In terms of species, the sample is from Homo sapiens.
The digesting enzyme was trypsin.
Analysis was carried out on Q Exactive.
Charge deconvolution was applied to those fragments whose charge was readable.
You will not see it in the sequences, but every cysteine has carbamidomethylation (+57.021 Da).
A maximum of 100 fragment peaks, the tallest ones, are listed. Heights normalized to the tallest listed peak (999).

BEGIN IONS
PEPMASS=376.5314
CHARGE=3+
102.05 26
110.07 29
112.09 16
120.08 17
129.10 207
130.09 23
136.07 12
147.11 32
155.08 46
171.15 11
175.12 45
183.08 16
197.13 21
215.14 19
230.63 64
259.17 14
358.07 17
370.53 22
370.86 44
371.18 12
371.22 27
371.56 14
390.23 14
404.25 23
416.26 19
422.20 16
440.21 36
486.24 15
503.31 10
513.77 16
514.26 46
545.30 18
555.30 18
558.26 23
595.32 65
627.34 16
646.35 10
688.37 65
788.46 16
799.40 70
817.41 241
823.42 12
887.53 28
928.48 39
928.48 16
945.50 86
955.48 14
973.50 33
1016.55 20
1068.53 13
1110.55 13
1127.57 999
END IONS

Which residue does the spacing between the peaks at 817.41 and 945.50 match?
A residue mass of 128.09, that of lysine (K), matches the observed gap of 128.09.

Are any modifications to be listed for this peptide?
Yes, the peptide has cyclisation to pyroglutamate on the N-terminus.

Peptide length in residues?
Residue count: 9.

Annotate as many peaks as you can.
immonium E	102.05
immonium R-NH3	112.09
a2+	155.08
y1+	175.12
b2+	183.08
y3++	230.63
parent-H2O+++	370.53
parent-NH3+++	370.86
b4-H2O+	422.20
b4+	440.21
internal-ELDR	514.26
y4-NH3+	558.26
y5+	688.37
y6-H2O+	799.40
y6+	817.41
y7-NH3+	928.48
y7+	945.50
y8+	1016.55
parent+	1127.57

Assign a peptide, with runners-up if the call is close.
1. [-17.0265]-QAKELDRER, probability 99%

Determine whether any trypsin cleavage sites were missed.
The enzyme failed to cut after K3 and R7, giving a count of 2.

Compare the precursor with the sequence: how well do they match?
m/z (calc) = 376.5316; error = -0.6 ppm.

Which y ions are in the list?
y1, y3, y5, y6, y7 and y8.

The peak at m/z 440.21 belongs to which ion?
m/z 440.21 represents b4+, namely the first 4 residues (QAKE), charge 1+.